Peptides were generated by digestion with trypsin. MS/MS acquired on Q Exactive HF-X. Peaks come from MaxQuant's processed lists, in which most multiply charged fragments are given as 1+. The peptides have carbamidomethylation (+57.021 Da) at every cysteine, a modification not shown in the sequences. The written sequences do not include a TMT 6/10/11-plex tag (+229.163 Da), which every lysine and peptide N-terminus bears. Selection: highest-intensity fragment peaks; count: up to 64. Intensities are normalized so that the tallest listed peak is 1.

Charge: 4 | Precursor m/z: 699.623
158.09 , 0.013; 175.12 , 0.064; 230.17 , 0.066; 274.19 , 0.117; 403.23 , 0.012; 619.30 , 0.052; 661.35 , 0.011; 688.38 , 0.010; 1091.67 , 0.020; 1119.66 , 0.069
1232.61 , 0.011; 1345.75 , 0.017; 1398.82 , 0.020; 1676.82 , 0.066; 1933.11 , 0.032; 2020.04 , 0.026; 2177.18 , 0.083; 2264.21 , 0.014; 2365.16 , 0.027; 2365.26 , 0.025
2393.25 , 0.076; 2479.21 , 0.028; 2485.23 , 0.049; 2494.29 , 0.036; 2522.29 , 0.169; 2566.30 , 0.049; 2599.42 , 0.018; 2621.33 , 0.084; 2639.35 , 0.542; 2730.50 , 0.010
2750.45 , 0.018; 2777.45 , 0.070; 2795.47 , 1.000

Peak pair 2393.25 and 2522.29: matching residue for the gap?
The match is glutamate (E): gap 129.04, residue mass 129.04.

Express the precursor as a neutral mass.
Mass (neutral) 2794.463 Da, computed as (m/z − 1.00728) × 4.

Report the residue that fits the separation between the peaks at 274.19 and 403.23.
Peak-to-peak difference 129.04; matches glutamate (E), residue mass 129.04.

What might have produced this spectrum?
SMVNTKPEKTEEDSEEVR - firm, 99%

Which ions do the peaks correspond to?
158.09 (y1-NH3), 175.12 (y1), 230.17 (whole tag), 274.19 (y2), 403.23 (y3), 619.30 (y5), 661.35 (b4), 1091.67 (a6), 1119.66 (b6), 1345.75 (b8), 1676.82 (y12), 1933.11 (b11), 2177.18 (b13), 2264.21 (b14), 2365.26 (a15), 2393.25 (b15), 2494.29 (a16), 2522.29 (b16), 2795.47 (precursor)

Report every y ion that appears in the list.
y1, y2, y3, y5 and y12.